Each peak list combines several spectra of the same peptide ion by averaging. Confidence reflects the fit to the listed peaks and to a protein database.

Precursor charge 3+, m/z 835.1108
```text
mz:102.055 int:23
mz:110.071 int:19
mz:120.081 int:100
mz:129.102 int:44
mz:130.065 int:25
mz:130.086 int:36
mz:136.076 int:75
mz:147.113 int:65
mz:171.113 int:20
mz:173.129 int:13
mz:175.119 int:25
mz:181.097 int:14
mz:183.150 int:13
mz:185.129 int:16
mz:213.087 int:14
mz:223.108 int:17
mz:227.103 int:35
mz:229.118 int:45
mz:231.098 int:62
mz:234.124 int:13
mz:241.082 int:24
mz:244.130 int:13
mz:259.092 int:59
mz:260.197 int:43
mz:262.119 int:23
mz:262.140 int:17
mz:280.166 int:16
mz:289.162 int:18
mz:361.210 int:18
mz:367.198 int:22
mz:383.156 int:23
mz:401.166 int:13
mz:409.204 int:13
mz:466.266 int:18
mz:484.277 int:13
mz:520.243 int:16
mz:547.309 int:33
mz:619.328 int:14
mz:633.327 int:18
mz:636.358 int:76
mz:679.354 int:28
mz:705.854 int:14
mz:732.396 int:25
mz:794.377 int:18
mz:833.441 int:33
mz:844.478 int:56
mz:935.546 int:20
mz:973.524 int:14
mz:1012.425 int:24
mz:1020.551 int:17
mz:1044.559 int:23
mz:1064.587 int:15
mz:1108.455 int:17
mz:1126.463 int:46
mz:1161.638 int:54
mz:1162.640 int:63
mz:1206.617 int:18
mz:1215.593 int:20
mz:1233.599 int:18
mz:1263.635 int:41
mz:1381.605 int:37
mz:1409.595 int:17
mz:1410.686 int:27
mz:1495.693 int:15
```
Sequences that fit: {"DKFEIVTPSESILAEPTVSVVDK": "favoured", "DKFEIVTPSESILAEPTVSVVN(deam)K": "outside chance"}
Ions assigned (best match):
120.081  imm F
147.113  y1
844.478  y8
129.102  y1-H2O
130.086  y1-NH3
227.103  b2-NH3
833.441  b7
547.309  y5
732.396  b6
1044.559  y10
102.055  imm E
1215.593  b11-H2O
633.327  b5
361.210  y3
1233.599  b11
262.140  y2
520.243  b4
973.524  y9
401.166  int. PSES
244.130  b2
484.277  int. PTVSV

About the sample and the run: Biological source: Escherichia coli. The spectra were recorded with HCD fragmentation.